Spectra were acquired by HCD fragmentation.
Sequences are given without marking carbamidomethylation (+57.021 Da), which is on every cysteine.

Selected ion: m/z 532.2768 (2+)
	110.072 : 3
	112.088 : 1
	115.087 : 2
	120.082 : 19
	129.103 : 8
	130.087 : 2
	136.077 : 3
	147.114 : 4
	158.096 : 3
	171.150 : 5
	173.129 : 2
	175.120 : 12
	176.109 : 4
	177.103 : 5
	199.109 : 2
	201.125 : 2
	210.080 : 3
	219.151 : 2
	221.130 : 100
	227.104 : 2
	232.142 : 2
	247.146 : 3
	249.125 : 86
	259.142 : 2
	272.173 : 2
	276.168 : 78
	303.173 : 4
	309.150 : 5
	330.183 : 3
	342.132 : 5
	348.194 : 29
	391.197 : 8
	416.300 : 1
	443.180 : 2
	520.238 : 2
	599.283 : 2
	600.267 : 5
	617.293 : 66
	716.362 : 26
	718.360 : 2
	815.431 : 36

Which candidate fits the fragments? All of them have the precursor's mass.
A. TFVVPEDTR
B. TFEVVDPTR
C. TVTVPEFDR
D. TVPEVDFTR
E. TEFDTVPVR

(A)
Matched fragment ions of the b and y series: 10 for A, 4 for B, 2 for C, 3 for D and 1 for E.

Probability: 99%
Peak annotations: 175.120 is y1, 276.168 is y2, 391.197 is y3, 520.238 is y4, 617.293 is y5, 309.150 is y5^2, 716.362 is y6, 815.431 is y7, 249.125 is b2, 348.194 is b3, 158.096 is y1-NH3, 259.142 is y2-NH3, 599.283 is y5-H2O, 600.267 is y5-NH3, 330.183 is b3-H2O, 221.130 is a2, 199.109 is int. PE-CO, 219.151 is int. FV-CO, 227.104 is int. PE, 247.146 is int. FV, 342.132 is int. PED, 443.180 is int. PEDT, 112.088 is imm. R-NH3, 120.082 is imm. F